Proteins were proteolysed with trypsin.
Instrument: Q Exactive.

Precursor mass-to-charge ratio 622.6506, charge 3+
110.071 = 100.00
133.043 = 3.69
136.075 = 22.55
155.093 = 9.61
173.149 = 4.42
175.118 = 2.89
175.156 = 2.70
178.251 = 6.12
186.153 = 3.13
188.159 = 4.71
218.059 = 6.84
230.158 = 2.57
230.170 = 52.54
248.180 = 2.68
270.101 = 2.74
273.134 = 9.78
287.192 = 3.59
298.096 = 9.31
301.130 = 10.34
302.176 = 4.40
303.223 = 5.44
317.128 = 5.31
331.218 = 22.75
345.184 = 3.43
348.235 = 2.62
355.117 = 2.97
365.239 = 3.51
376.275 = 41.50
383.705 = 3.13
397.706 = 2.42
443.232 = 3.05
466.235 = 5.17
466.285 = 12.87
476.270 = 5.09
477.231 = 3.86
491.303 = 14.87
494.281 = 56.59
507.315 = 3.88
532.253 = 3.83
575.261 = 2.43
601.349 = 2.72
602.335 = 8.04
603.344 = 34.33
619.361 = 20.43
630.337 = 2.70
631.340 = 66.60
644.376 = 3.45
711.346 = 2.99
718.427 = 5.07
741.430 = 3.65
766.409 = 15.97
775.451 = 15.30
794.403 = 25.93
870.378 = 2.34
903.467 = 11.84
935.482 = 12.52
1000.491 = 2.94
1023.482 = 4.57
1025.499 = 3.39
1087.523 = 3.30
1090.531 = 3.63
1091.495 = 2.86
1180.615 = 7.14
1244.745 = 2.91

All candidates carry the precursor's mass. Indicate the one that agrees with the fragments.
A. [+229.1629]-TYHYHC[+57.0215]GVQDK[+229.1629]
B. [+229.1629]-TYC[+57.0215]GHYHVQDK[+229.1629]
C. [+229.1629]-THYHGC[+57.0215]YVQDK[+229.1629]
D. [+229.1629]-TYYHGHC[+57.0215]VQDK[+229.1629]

The answer is A.

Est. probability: 99%
Assigned peaks:
110.071 immonium H
133.043 immonium C(cam)
136.075 immonium Y
218.059 C[+57.0215]G internal
230.170 intact tag
270.101 HC[+57.0215]-CO internal
273.134 YH-CO internal
298.096 HC[+57.0215] internal
301.130 YH internal
303.223 a1
317.128 C[+57.0215]GV internal
331.218 b1
355.117 HC[+57.0215]G internal
376.275 y1
397.706 b4(2+)
466.235 b5(2+)
466.285 a2
476.270 b2-H2O
491.303 y2
494.281 b2
601.349 y3-H2O
602.335 y3-NH3
603.344 a3
619.361 y3
631.340 b3
718.427 y4
766.409 a4
775.451 y5
794.403 b4
935.482 y6
1091.495 b6